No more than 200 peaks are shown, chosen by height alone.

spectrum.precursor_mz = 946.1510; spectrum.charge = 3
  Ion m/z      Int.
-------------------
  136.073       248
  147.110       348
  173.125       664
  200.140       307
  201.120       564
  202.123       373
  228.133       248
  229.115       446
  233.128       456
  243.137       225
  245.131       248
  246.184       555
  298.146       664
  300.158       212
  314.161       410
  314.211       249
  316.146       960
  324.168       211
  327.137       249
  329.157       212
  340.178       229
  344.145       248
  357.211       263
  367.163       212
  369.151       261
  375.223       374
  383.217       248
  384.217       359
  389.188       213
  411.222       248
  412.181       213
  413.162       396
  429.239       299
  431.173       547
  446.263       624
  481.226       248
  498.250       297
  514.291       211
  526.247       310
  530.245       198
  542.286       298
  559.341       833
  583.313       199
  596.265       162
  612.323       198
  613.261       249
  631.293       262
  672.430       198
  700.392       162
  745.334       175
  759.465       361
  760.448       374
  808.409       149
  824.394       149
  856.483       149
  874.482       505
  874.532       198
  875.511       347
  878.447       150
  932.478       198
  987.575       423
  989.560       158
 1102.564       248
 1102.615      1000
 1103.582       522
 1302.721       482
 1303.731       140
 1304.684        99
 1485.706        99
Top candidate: VSDTSVVLSM(+15.99)DNNRSLDLDSIIAEVK
Posterior probability: 0.90
PTMs: oxidation on M10
Chemical formula: C118H202N32O46S
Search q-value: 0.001
Neutral mass: 2835.431 Da
Order taken from the database: V1-R14, S15-L16
Matched peaks:
147.110 y1
246.184 y2
375.223 y3
446.263 y4
559.341 y5
672.430 y6
759.465 y7
874.482 y8
987.575 y9
1102.615 y10
1302.721 y12
357.211 y3-H2O
429.239 y4-NH3
856.483 y8-H2O
300.158 internal AEV
314.211 internal SII
344.145 internal DLD
1303.731 y12 13C

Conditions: enzyme=trypsin.